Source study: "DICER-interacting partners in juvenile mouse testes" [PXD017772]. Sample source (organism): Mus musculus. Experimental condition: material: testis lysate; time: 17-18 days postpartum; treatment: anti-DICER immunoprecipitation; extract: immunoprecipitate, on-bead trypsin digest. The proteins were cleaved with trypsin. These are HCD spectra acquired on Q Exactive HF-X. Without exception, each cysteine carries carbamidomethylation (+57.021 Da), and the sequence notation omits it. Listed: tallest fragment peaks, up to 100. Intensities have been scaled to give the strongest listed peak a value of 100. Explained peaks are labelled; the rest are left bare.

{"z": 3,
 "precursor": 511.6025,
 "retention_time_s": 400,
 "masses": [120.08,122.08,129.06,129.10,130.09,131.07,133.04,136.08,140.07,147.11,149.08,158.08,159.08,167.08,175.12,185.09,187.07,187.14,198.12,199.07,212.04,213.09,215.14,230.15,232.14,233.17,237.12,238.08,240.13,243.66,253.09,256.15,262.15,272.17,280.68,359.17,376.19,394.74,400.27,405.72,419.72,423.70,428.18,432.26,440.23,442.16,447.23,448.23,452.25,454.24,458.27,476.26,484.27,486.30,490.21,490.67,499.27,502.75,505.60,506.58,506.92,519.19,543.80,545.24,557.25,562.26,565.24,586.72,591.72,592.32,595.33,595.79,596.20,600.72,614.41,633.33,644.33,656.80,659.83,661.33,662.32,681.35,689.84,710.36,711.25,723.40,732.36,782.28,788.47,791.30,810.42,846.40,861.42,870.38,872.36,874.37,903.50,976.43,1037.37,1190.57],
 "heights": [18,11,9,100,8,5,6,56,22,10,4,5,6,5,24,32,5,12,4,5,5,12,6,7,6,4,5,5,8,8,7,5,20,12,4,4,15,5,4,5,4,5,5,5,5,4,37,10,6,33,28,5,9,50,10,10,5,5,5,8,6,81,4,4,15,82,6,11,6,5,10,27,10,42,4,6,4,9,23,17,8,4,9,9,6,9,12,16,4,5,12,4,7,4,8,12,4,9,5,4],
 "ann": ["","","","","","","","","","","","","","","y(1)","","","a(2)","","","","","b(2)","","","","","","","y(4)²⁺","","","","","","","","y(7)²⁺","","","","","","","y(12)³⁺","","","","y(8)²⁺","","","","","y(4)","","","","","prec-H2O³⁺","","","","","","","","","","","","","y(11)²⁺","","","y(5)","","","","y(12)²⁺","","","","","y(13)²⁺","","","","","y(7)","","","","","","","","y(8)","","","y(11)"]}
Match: LTKGDDDSSKPITR
Match probability: 0.99
PTMs: none
Molecular formula: C63H109N19O25
Monoisotopic mass: 1531.7842 Da
Precursor error: +1.0 ppm
Share of listed intensity explained: 16%
Source protein: GPALPP motifs-containing protein 1 (Gpalpp1, Q69ZC8)
Position in protein: 181-194
Residues the ladder does not order: G4-D6, P11-T13